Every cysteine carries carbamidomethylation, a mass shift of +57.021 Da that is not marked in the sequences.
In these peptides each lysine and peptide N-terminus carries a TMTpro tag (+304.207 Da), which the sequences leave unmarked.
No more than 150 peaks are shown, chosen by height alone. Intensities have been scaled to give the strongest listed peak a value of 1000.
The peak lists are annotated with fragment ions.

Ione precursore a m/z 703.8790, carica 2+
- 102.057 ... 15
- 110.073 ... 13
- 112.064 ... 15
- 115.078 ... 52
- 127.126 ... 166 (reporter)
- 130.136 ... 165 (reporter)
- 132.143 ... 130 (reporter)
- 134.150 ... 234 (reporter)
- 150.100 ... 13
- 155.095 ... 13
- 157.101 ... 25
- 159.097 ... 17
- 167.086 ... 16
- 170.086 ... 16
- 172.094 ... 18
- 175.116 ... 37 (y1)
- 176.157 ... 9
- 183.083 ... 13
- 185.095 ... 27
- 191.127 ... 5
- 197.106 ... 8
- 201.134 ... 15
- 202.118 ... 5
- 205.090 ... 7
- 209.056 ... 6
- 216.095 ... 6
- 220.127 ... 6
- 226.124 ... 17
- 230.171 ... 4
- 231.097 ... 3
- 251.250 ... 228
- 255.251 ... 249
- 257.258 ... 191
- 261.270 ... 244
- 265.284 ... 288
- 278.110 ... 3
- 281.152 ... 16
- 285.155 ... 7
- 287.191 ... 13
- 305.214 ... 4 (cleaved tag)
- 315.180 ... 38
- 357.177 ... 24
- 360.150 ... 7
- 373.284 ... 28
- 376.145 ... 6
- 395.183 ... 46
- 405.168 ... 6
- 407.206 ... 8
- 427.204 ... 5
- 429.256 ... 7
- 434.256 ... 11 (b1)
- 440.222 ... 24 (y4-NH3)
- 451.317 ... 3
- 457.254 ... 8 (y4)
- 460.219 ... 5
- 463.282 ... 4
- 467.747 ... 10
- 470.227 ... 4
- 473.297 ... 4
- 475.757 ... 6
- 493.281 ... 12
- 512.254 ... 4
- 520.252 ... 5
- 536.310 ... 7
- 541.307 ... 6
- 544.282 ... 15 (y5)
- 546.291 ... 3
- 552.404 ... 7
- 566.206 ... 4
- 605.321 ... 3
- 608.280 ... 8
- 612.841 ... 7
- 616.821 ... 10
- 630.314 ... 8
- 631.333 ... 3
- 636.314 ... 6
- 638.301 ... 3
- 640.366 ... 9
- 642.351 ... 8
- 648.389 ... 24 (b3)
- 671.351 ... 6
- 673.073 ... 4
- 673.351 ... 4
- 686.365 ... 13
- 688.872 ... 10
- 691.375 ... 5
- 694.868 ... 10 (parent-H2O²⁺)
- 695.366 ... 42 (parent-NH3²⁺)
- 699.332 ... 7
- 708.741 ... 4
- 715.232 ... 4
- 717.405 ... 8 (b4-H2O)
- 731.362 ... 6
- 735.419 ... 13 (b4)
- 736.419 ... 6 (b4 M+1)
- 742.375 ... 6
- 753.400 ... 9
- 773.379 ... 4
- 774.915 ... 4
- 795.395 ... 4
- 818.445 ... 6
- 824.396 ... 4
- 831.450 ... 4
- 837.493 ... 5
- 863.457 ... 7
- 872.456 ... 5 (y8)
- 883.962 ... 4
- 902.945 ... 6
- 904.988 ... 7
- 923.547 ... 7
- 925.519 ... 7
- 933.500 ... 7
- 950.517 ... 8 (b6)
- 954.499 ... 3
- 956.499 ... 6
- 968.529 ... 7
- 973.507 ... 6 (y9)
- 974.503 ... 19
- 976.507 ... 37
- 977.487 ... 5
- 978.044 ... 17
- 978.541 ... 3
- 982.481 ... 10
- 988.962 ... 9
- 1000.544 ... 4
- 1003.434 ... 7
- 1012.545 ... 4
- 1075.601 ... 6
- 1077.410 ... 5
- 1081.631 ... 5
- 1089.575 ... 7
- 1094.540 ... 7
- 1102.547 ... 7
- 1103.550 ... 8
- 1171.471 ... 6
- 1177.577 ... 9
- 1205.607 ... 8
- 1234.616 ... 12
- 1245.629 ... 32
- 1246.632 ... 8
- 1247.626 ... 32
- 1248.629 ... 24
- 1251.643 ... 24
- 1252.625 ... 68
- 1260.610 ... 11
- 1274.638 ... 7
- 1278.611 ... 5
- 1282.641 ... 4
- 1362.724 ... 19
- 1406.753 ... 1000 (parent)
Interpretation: ETLSQSPQGR (prob. 70%)
Neutral mass: 1405.743 Da

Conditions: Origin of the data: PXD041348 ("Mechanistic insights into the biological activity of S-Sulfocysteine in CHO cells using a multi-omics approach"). Sample species: Cricetulus griseus. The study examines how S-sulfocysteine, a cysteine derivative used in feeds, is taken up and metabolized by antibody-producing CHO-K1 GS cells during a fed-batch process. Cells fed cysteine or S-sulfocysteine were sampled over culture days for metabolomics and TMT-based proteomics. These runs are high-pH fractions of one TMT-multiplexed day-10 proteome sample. The sample: run type: fraction series; strain: CHO-K1 GS; material: cells; extract: tryptic peptides, high pH reversed-phase fraction; fraction: fraction 2. The enzyme used for digestion was trypsin. The measurements were made on timsTOF Pro.